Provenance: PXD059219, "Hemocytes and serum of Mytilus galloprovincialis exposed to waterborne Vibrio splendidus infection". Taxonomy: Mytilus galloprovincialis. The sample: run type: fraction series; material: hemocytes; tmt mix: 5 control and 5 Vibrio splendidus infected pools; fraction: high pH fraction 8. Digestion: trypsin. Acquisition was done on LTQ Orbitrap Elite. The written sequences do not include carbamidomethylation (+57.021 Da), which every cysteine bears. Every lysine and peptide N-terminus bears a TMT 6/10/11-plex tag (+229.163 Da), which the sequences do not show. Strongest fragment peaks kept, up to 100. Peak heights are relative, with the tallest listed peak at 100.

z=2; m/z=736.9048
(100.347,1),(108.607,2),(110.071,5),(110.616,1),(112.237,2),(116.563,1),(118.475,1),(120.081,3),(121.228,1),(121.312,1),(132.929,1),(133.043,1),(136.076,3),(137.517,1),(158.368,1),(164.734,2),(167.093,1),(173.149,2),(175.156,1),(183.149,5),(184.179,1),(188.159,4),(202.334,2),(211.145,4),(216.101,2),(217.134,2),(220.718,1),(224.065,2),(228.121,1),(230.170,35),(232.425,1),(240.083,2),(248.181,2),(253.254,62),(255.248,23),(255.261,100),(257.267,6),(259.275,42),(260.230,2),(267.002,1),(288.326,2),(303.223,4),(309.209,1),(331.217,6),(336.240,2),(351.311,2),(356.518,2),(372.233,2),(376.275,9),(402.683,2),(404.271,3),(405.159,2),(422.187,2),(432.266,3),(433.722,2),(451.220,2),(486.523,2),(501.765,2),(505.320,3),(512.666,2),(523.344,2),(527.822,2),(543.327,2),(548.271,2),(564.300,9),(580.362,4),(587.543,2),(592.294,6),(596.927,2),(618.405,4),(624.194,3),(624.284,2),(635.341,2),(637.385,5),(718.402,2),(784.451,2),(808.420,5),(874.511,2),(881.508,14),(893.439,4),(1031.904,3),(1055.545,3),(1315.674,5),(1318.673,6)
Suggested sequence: TTCPFGGFK
Estimated confidence: 99%
Close rivals: none in contention
Modifications: only the fixed ones
Mass error: +3.5 ppm
Backbone bonds with an ion: 8 of 8
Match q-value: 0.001
Measured neutral mass: 1471.795 Da
Ions assigned:
  120.081 Imm-F
  133.043 Imm-C(cam)
  230.170 whole tag
  303.223 a1
  331.217 b1
  376.275 y1
  404.271 a2
  432.266 b2
  523.344 y2
  564.300 a3
  580.362 y3
  592.294 b3
  637.385 y4
  784.451 y5
  881.508 y6
  893.439 b6